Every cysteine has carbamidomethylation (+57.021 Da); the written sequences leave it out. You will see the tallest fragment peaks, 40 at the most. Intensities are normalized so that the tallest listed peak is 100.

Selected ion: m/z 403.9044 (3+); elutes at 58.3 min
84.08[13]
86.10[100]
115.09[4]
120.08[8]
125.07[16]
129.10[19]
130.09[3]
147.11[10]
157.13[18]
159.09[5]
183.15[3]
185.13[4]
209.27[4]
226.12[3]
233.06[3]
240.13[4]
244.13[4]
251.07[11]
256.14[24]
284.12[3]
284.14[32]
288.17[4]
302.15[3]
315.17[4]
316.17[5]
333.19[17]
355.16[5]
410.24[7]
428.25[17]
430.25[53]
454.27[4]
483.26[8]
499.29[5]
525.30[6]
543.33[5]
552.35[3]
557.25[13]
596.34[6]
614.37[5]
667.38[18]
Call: ALKDPAAIPWK
Posterior probability: 0.99
Mods: none
Calculated mass: 1208.6917 Da
Measured neutral mass: 1208.691 Da
Fragment ions: 84.08 = immonium K-17, 86.10 = immonium L/I, 129.10 = y1-18, 130.09 = y1-17, 147.11 = y1, 157.13 = a2, 159.09 = immonium W, 185.13 = b2, 240.13 = int PAA, 244.13 = int KD, 256.14 = int PW-28, 284.12 = int DPA, 284.14 = int PW, 316.17 = y2-17, 333.19 = y2, 355.16 = int DPAA, 410.24 = b4-18, 428.25 = b4, 430.25 = y3, 454.27 = int LKDP, 525.30 = b5, 543.33 = y4, 596.34 = b6, 614.37 = y5, 667.38 = b7

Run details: Protease for the digest: trypsin. Instrument | Q Exactive.